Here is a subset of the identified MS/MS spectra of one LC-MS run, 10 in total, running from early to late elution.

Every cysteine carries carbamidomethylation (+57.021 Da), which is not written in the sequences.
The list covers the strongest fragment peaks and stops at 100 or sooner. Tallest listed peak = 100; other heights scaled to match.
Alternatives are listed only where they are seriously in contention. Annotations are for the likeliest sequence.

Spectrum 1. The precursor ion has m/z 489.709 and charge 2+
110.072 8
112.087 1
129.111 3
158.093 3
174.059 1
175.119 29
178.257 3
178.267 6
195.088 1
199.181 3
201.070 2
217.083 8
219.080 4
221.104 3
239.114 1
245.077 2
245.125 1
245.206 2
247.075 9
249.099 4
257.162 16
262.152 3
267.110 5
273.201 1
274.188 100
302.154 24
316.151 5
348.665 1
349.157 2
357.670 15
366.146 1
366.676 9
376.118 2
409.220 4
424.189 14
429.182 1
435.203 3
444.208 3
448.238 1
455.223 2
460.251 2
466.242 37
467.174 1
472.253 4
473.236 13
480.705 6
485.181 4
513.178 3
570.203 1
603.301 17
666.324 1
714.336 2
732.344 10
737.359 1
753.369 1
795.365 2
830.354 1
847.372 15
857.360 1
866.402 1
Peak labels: y(1)+ +R 175.119; y(2)+ +S 262.152; y(3)+ +F 409.220; y(4)+ +G 466.242; y(5)+ +H 603.301; y(5)++ 302.154; y(6)+ +E 732.344; y(6)++ 366.676; y(7)+ +D 847.372; y(7)++ 424.189; b(2)+ +MD 247.075; b(3)+ +E 376.118; b(4)+ +H 513.178; b(5)+ +G 570.203; y(1)-NH3+ 158.093; y(2)-NH3+ 245.125; y(6)-H2O+ 714.336; y(6)-H2O++ 357.670; a(2)+ 219.080; a(4)+ 485.181; parent-H2O++ 480.705; internal HG 195.088; internal DE-CO 217.083; internal EH-CO 239.114; internal DE 245.077; internal EH-H2O 249.099; internal EH 267.110; imm. H 110.072; imm. R-NH3 112.087
Peptide call: MDEHGFSR
Reliability: 0.99
Explained intensity: 56%
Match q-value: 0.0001
Measured neutral mass: 977.403 Da

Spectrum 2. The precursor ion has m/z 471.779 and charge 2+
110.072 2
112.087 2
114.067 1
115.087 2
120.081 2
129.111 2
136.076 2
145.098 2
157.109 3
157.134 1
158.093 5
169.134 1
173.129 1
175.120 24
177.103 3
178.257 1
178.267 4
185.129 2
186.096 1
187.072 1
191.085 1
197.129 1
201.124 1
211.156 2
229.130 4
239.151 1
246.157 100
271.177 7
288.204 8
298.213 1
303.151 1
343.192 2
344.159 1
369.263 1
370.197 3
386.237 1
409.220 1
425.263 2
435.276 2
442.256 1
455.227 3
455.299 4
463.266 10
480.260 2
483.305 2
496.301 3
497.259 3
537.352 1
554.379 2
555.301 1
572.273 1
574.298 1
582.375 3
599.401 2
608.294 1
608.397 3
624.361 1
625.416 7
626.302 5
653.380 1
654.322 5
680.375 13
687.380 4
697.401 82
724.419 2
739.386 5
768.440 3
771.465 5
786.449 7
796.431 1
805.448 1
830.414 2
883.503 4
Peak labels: y(1)+ +R 175.120; y(2)+ +A 246.157; y(5)+ +NVD 574.298; y(6)+ +I 687.380; y(7)+ +V 786.449; b(3)+ +RVI 369.263; b(4)+ +N 483.305; b(5)+ +V 582.375; b(6)+ +D 697.401; b(7)+ +A 768.440; y(1)-H2O+ 157.109; y(1)-NH3+ 158.093; y(2)-NH3+ 229.130; y(3)-NH3+ 344.159; b(2)-NH3+ 239.151; b(6)-NH3+ 680.375; a(5)+ 554.379; parent-NH3++ 463.266; internal DA 187.072; imm. R-NH3 112.087
Peptide call: RVINVDAR
Reliability: 0.99
Explained intensity: 68%
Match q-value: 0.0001
Measured neutral mass: 941.543 Da

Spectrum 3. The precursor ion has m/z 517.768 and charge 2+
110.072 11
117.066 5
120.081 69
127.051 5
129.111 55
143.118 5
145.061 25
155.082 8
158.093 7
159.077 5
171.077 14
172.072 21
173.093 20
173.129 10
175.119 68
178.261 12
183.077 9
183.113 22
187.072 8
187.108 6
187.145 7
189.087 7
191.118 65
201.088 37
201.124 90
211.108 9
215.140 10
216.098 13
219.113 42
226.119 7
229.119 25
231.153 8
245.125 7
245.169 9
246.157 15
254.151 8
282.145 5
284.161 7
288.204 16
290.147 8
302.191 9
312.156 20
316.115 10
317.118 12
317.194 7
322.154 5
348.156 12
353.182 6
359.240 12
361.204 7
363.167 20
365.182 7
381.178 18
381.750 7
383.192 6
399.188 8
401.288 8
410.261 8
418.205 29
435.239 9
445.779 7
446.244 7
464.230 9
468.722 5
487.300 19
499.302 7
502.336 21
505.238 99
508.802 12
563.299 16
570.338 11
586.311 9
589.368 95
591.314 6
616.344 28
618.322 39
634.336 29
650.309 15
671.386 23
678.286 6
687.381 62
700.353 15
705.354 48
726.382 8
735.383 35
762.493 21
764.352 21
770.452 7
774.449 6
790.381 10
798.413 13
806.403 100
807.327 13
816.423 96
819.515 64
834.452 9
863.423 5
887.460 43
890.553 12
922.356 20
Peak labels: y(1)+ +R 175.119; y(2)+ +A 246.157; y(3)+ +I 359.240; y(4)+ +Q 487.300; y(5)+ +E 616.344; y(6)+ +A 687.381; y(7)+ +E 816.423; y(8)+ +A 887.460; b(2)+ +FA 219.113; b(3)+ +E 348.156; y(1)-NH3+ 158.093; y(7)-H2O+ 798.413; a(2)+ 191.118; imm. F 120.081
Peptide call: FAEAEQIAR
Reliability: 0.99
Explained intensity: 27%
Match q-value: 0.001
Measured neutral mass: 1033.521 Da

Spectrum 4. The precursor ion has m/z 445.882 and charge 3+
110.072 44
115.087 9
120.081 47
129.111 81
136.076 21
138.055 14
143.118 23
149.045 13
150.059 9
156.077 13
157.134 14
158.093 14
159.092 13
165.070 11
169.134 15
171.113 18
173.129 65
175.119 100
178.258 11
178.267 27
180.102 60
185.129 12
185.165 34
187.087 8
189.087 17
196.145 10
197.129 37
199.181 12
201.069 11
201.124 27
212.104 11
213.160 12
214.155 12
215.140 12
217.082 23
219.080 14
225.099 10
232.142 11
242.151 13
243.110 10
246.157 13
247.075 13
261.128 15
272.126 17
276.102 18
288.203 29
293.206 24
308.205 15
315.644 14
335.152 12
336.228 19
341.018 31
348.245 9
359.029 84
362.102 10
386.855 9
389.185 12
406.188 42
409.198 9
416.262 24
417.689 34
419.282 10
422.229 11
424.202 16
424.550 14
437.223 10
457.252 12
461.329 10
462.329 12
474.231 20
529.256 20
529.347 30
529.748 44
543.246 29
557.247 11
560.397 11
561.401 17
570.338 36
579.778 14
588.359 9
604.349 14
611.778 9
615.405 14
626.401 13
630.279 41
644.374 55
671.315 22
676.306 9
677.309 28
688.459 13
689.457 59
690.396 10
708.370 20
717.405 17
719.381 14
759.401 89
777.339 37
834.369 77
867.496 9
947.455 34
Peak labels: y(1)+ +R 175.119; y(2)+ +C 335.152; y(3)+ +A 406.188; y(4)+ +H 543.246; y(4)++ 272.126; y(5)+ +S 630.279; y(5)++ 315.644; y(7)+ +GF 834.369; y(7)++ 417.689; y(8)+ +L 947.455; y(8)++ 474.231; y(10)++ +M[+15.9949]Q 611.778; b(2)+ +IM[+15.9949] 261.128; b(3)+ +Q 389.185; y(1)-NH3+ 158.093; y(9)-H2O++ 529.256; y(9)-NH3++ 529.748; y(10)-CH4SO++ 579.778; b(2)-CH4SO+ 197.129; parent-CH4SO+++ 424.550; imm. H 110.072; imm. F 120.081
Peptide call: IM[+15.9949]QLGFSHACR
Reliability: 0.99
Explained intensity: 30%
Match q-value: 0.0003
Measured neutral mass: 1334.624 Da

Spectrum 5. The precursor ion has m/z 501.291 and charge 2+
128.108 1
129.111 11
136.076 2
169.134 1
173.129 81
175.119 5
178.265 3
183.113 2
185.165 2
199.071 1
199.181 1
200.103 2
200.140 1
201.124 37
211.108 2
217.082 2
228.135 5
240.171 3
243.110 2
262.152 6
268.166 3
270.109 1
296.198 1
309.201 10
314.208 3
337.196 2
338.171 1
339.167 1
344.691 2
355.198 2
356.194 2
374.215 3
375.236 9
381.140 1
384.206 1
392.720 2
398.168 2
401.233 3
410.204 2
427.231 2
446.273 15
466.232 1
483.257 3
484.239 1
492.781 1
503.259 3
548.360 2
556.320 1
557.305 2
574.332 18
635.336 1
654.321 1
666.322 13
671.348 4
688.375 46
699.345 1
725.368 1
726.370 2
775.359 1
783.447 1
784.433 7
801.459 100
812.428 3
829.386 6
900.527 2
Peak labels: y(1)+ +R 175.119; y(2)+ +S 262.152; y(3)+ +L 375.236; y(4)+ +A 446.273; y(5)+ +Q 574.332; y(6)+ +N 688.375; y(6)++ 344.691; y(7)+ +L 801.459; y(7)++ 401.233; y(8)+ +V 900.527; b(2)+ +TV 201.124; b(3)+ +L 314.208; y(5)-NH3+ 557.305; y(6)-NH3+ 671.348; y(7)-H2O+ 783.447; y(7)-NH3+ 784.433; y(7)-NH3++ 392.720; b(2)-H2O+ 183.113; b(3)-H2O+ 296.198; a(2)+ 173.129; parent-NH3++ 492.781; internal QA 200.103; internal LN-CO 200.140; internal LN 228.135; internal NQ 243.110; internal LNQ 356.194; internal LNQA 427.231
Peptide call: TVLNQALSR
Reliability: 0.99
Explained intensity: 79%
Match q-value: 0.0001
Measured neutral mass: 1000.567 Da

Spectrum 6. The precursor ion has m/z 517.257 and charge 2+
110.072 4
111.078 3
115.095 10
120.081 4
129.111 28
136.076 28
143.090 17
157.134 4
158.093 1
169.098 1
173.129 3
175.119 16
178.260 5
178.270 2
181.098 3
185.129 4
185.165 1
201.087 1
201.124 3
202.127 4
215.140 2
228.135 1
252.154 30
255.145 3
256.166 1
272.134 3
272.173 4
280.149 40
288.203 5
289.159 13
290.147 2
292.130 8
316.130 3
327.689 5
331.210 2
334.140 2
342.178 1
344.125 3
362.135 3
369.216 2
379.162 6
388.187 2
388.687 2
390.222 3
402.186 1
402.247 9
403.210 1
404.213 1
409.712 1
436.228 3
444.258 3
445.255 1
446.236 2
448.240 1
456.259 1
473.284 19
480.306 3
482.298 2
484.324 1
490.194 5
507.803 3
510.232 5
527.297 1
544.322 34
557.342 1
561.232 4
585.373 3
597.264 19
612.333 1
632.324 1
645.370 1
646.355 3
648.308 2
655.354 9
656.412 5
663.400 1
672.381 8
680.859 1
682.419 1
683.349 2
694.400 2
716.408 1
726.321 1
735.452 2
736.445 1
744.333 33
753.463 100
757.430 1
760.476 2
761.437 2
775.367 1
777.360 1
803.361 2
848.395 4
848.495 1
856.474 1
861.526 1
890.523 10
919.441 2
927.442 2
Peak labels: y(1)+ +R 175.119; y(2)+ +L 288.203; y(3)+ +N 402.247; y(4)+ +A 473.284; y(5)+ +A 544.322; y(6)+ +Q 672.381; b(3)+ +[-17.0265]-QSY 362.135; b(4)+ +Q 490.194; b(5)+ +A 561.232; y(1)-NH3+ 158.093; y(4)-NH3+ 456.259; y(5)-NH3+ 527.297; y(6)-NH3+ 655.354; y(7)-NH3++ 409.712; b(3)-H2O+ 344.125; a(3)+ 334.140; internal SYQ 379.162; imm. Y 136.076
Peptide call: [-17.0265]-QSYQAANLR
Reliability: 0.99
Explained intensity: 25%
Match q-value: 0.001
Measured neutral mass: 1032.499 Da

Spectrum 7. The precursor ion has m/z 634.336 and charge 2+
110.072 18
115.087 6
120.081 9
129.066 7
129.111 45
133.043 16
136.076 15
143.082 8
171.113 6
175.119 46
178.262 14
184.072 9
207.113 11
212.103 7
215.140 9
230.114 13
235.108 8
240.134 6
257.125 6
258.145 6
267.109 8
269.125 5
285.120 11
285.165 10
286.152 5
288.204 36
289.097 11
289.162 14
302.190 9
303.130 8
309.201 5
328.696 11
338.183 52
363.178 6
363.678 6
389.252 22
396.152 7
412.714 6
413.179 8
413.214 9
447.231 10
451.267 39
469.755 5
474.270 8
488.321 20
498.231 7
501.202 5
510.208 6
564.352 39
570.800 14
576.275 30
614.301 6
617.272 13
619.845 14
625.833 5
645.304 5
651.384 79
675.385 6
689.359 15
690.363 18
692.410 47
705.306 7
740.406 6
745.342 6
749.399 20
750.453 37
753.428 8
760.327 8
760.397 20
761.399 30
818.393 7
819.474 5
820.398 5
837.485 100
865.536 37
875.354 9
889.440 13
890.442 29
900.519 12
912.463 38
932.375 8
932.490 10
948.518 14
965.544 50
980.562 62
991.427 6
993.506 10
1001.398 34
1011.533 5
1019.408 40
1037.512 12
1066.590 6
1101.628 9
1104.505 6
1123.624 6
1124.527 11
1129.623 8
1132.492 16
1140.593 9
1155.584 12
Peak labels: y(1)+ +R 175.119; y(2)+ +L 288.204; y(3)+ +T 389.252; y(4)+ +V 488.321; y(5)+ +Y 651.384; y(6)+ +V 750.453; y(7)+ +S 837.485; y(8)+ +Q 965.544; y(9)+ +T 1066.590; b(4)+ 303.130; y(7)-H2O+ 819.474; y(8)-NH3+ 948.518; y(8)-H2O++ 474.270; b(3)-H2O+ 184.072; b(4)-H2O+ 285.120; b(5)-H2O+ 413.179; imm. Y 136.076
Peptide call: GSGTQSVYVTLR
Reliability: 0.99
Explained intensity: 29%
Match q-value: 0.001
Measured neutral mass: 1266.657 Da
Likely co-fragmented peptide: AASFEALETNGR [z=2] - b(2)+ 143.082; b(3)+ 230.114; y(4)+ 447.231; y(5)+ 576.275; y(6)+ 689.359; y(7)+ 760.397; y(8)+ 889.440

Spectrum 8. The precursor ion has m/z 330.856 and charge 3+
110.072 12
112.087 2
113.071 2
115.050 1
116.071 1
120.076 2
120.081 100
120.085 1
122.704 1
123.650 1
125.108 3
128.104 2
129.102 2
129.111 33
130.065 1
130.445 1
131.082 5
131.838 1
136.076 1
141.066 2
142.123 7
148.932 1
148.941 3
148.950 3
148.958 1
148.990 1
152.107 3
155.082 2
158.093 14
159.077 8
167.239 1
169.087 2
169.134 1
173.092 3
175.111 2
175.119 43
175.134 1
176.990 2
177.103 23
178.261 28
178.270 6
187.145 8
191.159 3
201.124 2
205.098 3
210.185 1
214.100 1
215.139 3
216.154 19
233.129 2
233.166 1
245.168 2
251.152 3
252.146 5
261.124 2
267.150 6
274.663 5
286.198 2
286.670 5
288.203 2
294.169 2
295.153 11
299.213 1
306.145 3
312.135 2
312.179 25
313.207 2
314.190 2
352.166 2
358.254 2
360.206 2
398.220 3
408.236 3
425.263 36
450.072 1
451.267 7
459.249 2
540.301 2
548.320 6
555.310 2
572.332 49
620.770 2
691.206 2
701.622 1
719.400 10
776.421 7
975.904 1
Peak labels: y(1)+ +R 175.119; y(2)+ +H 312.179; y(3)+ +L 425.263; y(4)+ +F 572.332; y(4)++ 286.670; y(5)+ +F 719.400; y(5)++ 360.206; y(6)+ +G 776.421; b(2)+ +LT 215.139; y(1)-NH3+ 158.093; y(2)-H2O+ 294.169; y(2)-NH3+ 295.153; y(3)-NH3+ 408.236; y(4)-NH3+ 555.310; a(2)+ 187.145; internal TG-CO 131.082; internal TG-H2O 141.066; internal TG 159.077; internal GF-CO 177.103; internal GF 205.098; internal LH 251.152; internal TGF 306.145; internal GFF 352.166; internal FLH 398.220; imm. H 110.072; imm. R-NH3 112.087; imm. F 120.081
Peptide call: LTGFFLHR
Reliability: 0.99
Explained intensity: 65%
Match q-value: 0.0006
Measured neutral mass: 989.546 Da

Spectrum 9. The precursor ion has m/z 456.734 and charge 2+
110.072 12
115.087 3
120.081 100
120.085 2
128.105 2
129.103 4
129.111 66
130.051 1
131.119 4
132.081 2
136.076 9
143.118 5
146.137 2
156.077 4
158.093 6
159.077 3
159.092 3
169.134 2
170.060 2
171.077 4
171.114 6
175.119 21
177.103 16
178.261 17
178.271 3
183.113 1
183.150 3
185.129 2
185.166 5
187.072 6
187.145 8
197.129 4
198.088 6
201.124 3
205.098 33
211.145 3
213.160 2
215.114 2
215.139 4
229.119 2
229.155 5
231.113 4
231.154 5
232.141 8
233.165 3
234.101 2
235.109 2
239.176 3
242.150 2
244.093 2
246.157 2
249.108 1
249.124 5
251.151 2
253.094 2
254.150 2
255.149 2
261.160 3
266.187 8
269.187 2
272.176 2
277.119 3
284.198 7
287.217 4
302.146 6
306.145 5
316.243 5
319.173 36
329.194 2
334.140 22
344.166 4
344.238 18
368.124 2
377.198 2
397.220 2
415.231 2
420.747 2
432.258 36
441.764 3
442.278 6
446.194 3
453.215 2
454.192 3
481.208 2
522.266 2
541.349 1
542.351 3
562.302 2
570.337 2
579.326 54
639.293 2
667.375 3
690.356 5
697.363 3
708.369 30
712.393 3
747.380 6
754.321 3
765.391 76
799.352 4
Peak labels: y(1)+ +R 175.119; y(2)+ +G 232.141; y(3)+ +S 319.173; y(4)+ +L 432.258; y(5)+ +F 579.326; y(6)+ +E 708.369; y(7)+ +G 765.391; b(2)+ +FG 205.098; b(3)+ +E 334.140; b(4)+ +F 481.208; y(1)-NH3+ 158.093; y(2)-NH3+ 215.114; y(3)-NH3+ 302.146; y(4)-NH3+ 415.231; y(5)-NH3+ 562.302; y(6)-H2O+ 690.356; y(7)-H2O+ 747.380; a(2)+ 177.103; a(3)+ 306.145; a(4)+ 453.215; internal GE-CO 159.077; internal LS-H2O 183.113; internal GE 187.072; internal LS 201.124; internal FL-CO 233.165; internal EF-CO 249.124; internal FL 261.160; internal EF 277.119; imm. F 120.081
Peptide call: FGEFLSGR
Reliability: 0.99
Explained intensity: 60%
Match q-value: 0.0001
Measured neutral mass: 911.453 Da

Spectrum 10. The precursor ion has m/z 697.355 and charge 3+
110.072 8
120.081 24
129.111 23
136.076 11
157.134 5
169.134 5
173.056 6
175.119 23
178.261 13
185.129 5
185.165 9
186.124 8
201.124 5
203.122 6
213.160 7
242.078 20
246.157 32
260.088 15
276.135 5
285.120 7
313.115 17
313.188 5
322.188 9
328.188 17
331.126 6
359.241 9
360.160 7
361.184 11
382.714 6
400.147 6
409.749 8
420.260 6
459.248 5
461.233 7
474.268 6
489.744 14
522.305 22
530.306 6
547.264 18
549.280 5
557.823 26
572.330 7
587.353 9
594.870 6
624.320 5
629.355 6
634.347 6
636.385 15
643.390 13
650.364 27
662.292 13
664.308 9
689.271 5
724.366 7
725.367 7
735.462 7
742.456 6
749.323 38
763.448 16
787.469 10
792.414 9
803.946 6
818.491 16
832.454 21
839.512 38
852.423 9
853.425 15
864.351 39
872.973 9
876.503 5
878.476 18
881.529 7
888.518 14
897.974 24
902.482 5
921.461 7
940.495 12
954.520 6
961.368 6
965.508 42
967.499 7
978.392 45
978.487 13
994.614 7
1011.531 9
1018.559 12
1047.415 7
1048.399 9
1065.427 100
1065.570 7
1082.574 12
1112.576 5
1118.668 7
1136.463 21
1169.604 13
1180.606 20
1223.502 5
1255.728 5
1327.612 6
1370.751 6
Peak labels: y(1)+ +R 175.119; y(4)+ +SIF 522.305; y(5)+ +Q 650.364; y(6)+ +L 763.448; y(7)+ +D 878.476; y(8)+ +S 965.508; y(9)+ +F 1112.576; y(10)+ +G 1169.604; b(2)+ +LA 185.129; b(3)+ +H 322.188; b(4)+ +H 459.248; b(5)+ +L 572.330; b(6)+ +G 629.355; b(7)+ +Y 792.414; b(8)+ +E 921.461; b(8)++ 461.233; b(9)+ +G 978.487; b(9)++ 489.744; b(12)+ +FSD 1327.612; b(12)++ 664.308; a(2)+ 157.134; imm. H 110.072; imm. F 120.081; imm. Y 136.076
Peptide call: LAHHLGYEGFSDLQSIFR
Reliability: 0.99
Explained intensity: 24%
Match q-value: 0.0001
Measured neutral mass: 2089.043 Da

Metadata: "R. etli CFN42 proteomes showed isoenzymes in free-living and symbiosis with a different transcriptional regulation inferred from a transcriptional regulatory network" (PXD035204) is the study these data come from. Sample: Rhizobium etli CFN 42. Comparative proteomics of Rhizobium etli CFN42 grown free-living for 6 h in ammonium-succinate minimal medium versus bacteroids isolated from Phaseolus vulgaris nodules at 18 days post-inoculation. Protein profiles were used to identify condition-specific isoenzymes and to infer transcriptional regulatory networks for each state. Conditions of this sample: strain: CFN42; material: free-living cells; setting: free-living culture; time: 6 h growth; medium: minimal medium with ammonium chloride and succinate. Peptides were generated by digestion with trypsin. Precursors were fragmented using HCD; instrument: LTQ.